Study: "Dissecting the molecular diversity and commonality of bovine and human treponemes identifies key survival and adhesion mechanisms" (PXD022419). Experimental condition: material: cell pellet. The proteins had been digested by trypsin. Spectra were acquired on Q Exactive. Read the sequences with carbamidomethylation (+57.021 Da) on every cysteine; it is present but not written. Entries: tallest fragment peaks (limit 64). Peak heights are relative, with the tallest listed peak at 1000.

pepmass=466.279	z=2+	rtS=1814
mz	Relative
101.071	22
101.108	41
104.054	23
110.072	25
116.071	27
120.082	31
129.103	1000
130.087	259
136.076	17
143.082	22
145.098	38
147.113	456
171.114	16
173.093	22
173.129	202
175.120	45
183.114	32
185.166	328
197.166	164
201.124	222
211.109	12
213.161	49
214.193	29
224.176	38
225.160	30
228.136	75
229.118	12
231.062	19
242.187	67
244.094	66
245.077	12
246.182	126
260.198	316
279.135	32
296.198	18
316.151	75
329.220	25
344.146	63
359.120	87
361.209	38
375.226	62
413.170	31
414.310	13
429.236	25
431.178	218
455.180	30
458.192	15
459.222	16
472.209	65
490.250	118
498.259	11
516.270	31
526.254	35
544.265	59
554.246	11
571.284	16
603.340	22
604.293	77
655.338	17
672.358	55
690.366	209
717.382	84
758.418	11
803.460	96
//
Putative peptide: KISIDDIK
Certainty: 99%
PTMs: none; Chemical formula: C41H74N10O14; Protein match: Outer membrane protein beta-barrel domain-containing protein (HMPREF9195_01888, A0AA87NTM2); Measured neutral mass: 930.543 Da
Fragment annotation:
mz,ion
101.11,a1
129.10,y1-H2O
130.09,y1-NH3
147.11,y1
214.19,a2
224.18,b2-H2O
225.16,b2-NH3
242.19,b2
260.20,y2
316.15,SID internal
329.22,b3
344.15,IDD internal
375.23,y3
429.24,ISID internal
431.18,SIDD internal
490.25,y4
603.34,y5
655.34,b6-NH3
672.36,b6
690.37,y6
803.46,y7